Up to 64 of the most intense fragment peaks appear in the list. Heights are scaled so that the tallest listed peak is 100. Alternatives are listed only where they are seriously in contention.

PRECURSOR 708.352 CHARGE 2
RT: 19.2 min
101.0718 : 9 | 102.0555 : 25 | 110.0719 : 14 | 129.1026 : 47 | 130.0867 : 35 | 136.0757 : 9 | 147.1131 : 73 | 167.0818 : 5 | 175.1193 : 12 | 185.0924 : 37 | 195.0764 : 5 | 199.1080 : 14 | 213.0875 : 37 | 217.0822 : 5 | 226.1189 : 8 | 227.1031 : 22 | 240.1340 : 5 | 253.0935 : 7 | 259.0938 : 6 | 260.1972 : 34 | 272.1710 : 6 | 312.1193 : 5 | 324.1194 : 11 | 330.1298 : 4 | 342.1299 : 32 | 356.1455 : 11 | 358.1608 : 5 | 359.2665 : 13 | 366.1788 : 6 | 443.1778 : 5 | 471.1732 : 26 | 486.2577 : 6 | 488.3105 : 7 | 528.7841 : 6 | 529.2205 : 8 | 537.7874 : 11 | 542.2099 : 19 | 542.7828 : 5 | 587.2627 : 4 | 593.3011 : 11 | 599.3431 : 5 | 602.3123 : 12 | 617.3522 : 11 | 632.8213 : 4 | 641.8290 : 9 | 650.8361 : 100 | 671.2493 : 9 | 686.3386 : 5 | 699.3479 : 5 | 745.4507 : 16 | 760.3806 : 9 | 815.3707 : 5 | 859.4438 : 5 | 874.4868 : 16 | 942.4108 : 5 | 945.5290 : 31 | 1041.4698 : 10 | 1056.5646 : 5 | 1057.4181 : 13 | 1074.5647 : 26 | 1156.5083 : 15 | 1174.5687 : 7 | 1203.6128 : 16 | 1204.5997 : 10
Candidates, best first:
- DPEEAEKEEVIK | 0.99
PTMs: none; Molecular formula: C60H98N14O25; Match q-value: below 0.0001; Order taken from the database: none
Peaks accounted for:
101.0718 : 9 = n/a | 102.0555 : 25 = immonium E | 110.0719 : 14 = n/a | 129.1026 : 47 = y1-H2O+ | 130.0867 : 35 = y1-NH3+ | 136.0757 : 9 = n/a | 147.1131 : 73 = y1+ | 167.0818 : 5 = n/a | 175.1193 : 12 = n/a | 185.0924 : 37 = a2+ | 195.0764 : 5 = b2-H2O+ | 199.1080 : 14 = internal-PE-CO | 213.0875 : 37 = b2+ | 217.0822 : 5 = n/a | 226.1189 : 8 = n/a | 227.1031 : 22 = internal-PE | 240.1340 : 5 = n/a | 253.0935 : 7 = n/a | 259.0938 : 6 = internal-EE | 260.1972 : 34 = y2+ | 272.1710 : 6 = n/a | 312.1193 : 5 = internal-EEA-H2O | 324.1194 : 11 = b3-H2O+ | 330.1298 : 4 = internal-EEA | 342.1299 : 32 = b3+ | 356.1455 : 11 = internal-PEE | 358.1608 : 5 = internal-EEV | 359.2665 : 13 = y3+ | 366.1788 : 6 = n/a | 443.1778 : 5 = a4+ | 471.1732 : 26 = b4+ | 486.2577 : 6 = internal-KEEV | 488.3105 : 7 = y4+ | 528.7841 : 6 = y9-H2O++ | 529.2205 : 8 = b9++ | 537.7874 : 11 = y9++ | 542.2099 : 19 = b5+ | 542.7828 : 5 = n/a | 587.2627 : 4 = n/a | 593.3011 : 11 = y10-H2O++ | 599.3431 : 5 = y5-H2O+ | 602.3123 : 12 = y10++ | 617.3522 : 11 = y5+ | 632.8213 : 4 = n/a | 641.8290 : 9 = y11-H2O++ | 650.8361 : 100 = y11++ | 671.2493 : 9 = b6+ | 686.3386 : 5 = n/a | 699.3479 : 5 = p-H2O++ | 745.4507 : 16 = y6+ | 760.3806 : 9 = n/a | 815.3707 : 5 = n/a | 859.4438 : 5 = n/a | 874.4868 : 16 = y7+ | 942.4108 : 5 = n/a | 945.5290 : 31 = y8+ | 1041.4698 : 10 = n/a | 1056.5646 : 5 = y9-H2O+ | 1057.4181 : 13 = n/a | 1074.5647 : 26 = y9+ | 1156.5083 : 15 = b10+ | 1174.5687 : 7 = n/a | 1203.6128 : 16 = y10+ | 1204.5997 : 10 = n/a

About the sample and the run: Protease: trypsin. Measurements were performed with Q Exactive HF as the instrument.